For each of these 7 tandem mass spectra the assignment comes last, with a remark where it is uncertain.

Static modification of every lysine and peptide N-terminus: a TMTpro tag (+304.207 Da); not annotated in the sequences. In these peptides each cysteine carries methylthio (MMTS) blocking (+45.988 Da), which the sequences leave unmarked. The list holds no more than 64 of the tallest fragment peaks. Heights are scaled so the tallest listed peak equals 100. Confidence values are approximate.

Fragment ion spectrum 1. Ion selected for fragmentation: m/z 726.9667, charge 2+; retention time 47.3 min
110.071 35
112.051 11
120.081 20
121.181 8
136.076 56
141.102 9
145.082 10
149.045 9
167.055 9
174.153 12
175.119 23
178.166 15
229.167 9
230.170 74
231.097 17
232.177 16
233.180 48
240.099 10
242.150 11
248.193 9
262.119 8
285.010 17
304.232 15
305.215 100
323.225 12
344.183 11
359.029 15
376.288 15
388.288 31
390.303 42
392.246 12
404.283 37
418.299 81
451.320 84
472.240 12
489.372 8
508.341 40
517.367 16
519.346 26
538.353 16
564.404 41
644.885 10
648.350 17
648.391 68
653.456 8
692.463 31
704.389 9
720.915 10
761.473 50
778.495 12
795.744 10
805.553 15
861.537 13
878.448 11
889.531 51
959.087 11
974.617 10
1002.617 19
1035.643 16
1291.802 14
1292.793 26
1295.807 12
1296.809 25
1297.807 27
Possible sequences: {"ITELQLK": "90%"}
Peak identities: 305.215 (whole tag), 344.183 (int(TEL)), 390.303 (a1), 418.299 (b1), 451.320 (y1), 472.240 (int(TELQ)), 519.346 (b2), 564.404 (y2), 648.391 (b3), 692.463 (y3), 761.473 (b4), 805.553 (y4), 861.537 (a5), 889.531 (b5), 974.617 (a6), 1002.617 (b6), 1035.643 (y6)

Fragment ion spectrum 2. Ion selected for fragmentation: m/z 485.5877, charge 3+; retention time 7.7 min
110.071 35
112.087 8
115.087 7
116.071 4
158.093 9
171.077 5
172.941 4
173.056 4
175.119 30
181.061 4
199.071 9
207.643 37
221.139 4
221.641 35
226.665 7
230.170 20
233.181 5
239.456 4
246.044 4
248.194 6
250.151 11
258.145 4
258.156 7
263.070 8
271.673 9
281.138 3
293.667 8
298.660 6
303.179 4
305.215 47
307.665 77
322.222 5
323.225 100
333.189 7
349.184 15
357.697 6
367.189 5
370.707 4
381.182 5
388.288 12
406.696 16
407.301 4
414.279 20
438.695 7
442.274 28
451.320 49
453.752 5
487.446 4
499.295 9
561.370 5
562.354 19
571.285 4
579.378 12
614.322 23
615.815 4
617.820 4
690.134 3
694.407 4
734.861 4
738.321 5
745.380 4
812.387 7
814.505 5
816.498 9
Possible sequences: no reliable match

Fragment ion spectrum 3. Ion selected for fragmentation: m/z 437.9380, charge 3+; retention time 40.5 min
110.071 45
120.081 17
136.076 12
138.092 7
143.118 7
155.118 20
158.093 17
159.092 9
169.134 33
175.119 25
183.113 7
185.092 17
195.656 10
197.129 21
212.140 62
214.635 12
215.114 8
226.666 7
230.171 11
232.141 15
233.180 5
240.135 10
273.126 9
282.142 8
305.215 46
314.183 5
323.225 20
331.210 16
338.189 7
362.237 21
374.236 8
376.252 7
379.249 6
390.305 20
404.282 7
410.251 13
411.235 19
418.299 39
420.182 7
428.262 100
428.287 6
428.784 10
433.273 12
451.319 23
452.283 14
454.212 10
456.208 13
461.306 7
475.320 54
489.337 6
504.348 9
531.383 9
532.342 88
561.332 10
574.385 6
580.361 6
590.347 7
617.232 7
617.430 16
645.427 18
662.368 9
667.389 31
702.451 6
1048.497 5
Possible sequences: unassigned

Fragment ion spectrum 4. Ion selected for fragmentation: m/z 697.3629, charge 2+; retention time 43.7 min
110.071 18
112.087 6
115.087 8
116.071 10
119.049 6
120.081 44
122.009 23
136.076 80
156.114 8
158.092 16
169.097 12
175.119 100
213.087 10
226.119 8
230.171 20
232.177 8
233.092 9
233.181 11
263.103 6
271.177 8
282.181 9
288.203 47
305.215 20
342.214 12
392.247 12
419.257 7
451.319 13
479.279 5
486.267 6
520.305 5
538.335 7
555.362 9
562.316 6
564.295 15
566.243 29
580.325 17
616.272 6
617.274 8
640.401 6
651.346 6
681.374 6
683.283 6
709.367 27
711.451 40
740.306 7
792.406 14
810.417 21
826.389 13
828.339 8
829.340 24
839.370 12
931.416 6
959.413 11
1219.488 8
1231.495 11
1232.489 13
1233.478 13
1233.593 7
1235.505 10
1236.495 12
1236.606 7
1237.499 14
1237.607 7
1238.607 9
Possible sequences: {"NCDGVPALVR": "65%"}
Peak identities: 112.087 (Imm-R-NH3), 158.092 (y1-NH3), 175.119 (y1), 282.181 (int(PAL)), 305.215 (whole tag), 419.257 (b1), 538.335 (y5-NH3), 555.362 (y5), 683.283 (b3), 711.451 (y7), 740.306 (b4), 839.370 (b5)

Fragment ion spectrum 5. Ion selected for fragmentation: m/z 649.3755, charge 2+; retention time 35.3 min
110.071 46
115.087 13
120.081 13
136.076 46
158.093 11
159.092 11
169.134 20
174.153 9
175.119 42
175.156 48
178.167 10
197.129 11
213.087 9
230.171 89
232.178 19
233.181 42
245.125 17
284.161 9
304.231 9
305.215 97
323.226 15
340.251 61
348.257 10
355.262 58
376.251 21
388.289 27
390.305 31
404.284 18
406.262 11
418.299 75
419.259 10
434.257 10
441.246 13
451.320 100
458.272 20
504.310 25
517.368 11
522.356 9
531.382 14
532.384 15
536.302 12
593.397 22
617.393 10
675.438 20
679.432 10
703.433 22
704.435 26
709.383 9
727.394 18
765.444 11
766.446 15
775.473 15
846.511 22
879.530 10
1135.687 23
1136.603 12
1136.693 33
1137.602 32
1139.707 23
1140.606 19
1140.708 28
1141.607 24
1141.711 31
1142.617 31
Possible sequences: {"TFSSIPVSR": "75%"}
Peak identities: 120.081 (Imm-F), 158.093 (y1-NH3), 175.119 (y1), 245.125 (y2-NH3), 305.215 (whole tag), 406.262 (b1), 441.246 (y4-NH3), 458.272 (y4), 709.383 (b4-H2O), 727.394 (b4)

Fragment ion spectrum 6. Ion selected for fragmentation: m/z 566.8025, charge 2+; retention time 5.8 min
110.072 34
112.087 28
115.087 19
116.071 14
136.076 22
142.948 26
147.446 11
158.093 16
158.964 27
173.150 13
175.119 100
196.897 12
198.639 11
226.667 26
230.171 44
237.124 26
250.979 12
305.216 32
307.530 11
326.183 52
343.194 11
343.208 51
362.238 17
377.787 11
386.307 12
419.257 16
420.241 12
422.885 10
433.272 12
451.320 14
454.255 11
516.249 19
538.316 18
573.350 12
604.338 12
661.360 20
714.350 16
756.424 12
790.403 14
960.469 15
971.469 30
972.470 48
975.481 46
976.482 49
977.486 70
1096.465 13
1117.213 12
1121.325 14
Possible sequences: {"NGQGEPAR": "60%"}
Peak identities: 112.087 (Imm-R-NH3), 158.093 (y1-NH3), 175.119 (y1), 305.216 (whole tag), 326.183 (y3-NH3), 343.208 (y3), 419.257 (b1), 604.338 (b3), 661.360 (b4), 714.350 (y7), 790.403 (b5)

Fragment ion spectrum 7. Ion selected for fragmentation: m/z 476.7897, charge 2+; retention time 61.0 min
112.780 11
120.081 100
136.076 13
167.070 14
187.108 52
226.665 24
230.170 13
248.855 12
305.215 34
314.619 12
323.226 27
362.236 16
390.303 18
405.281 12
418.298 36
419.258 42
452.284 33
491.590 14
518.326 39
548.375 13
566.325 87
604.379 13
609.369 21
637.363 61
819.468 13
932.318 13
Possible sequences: no reliable match

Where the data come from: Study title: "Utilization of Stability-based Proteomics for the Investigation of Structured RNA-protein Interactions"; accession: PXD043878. The sample derives from Homo sapiens. Sample details: strain: LNCaP; material: nuclear lysate. Protein digestion was performed with trypsin. These are HCD spectra acquired on Orbitrap Exploris 480.